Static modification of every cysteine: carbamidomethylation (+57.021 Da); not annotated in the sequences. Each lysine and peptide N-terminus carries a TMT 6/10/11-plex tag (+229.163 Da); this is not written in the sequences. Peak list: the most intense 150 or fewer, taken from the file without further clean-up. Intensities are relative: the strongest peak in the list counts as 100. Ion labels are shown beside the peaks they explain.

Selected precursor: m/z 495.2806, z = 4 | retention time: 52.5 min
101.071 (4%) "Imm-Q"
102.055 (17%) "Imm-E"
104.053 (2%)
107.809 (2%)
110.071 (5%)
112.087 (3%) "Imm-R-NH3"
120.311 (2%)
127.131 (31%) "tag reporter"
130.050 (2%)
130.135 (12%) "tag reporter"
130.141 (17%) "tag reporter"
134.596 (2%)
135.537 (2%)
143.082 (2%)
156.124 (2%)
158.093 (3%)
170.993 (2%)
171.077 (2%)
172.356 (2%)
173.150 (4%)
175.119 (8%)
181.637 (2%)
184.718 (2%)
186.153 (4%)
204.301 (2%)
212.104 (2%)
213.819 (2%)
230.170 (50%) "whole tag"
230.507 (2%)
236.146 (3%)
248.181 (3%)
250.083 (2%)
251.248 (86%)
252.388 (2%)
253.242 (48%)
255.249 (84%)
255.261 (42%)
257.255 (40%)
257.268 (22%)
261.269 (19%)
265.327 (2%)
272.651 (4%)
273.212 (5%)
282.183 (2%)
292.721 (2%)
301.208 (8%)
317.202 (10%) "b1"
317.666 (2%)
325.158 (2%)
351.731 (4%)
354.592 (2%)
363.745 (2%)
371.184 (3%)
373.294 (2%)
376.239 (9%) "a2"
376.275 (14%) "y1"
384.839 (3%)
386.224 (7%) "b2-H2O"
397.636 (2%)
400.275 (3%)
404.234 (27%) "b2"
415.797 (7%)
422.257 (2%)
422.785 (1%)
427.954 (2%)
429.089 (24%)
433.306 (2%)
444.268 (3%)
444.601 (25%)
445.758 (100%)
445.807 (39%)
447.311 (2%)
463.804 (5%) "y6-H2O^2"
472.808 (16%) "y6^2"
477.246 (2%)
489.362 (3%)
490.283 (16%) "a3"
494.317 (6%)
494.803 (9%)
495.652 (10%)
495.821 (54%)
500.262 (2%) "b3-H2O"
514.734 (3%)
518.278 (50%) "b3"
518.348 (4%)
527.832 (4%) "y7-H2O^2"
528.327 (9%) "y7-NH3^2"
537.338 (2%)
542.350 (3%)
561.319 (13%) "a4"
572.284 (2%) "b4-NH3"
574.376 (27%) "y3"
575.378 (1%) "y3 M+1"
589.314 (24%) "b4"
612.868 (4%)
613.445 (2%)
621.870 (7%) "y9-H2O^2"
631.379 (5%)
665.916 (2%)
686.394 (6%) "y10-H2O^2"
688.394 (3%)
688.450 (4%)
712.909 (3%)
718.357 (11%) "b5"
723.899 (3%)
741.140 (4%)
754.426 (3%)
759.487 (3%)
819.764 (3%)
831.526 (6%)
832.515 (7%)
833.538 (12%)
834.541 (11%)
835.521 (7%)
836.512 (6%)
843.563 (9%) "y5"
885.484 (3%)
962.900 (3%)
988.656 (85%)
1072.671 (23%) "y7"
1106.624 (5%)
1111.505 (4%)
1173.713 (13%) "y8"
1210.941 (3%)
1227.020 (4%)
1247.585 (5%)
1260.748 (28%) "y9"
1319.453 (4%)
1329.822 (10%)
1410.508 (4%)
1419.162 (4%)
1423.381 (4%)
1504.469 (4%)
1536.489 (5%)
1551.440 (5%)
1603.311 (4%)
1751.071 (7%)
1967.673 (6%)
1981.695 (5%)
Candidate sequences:
1. SSNAESTQTIRPTK [very high]
Elemental formula: C77[13C]8H146N22[15N]2O29 | Theoretical neutral mass: 1977.0897 Da | Share of listed intensity explained: 31% | From protein: chymotrypsin (A0A3Q2C965)

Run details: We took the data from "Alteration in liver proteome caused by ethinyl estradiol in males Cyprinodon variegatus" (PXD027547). The sample derives from Cyprinodon variegatus. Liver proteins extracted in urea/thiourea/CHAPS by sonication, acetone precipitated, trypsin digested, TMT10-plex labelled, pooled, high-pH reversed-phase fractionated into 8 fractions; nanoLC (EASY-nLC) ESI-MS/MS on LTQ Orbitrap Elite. The sample: run type: fraction series; material: liver; sex: male; TMT mix: 5 ethinyl estradiol 100 ng/L pools and 5 solvent control (DMSO) pools; time: 7 days exposure. Proteins were subjected to digestion with trypsin. Instrument of acquisition: LTQ Orbitrap Elite.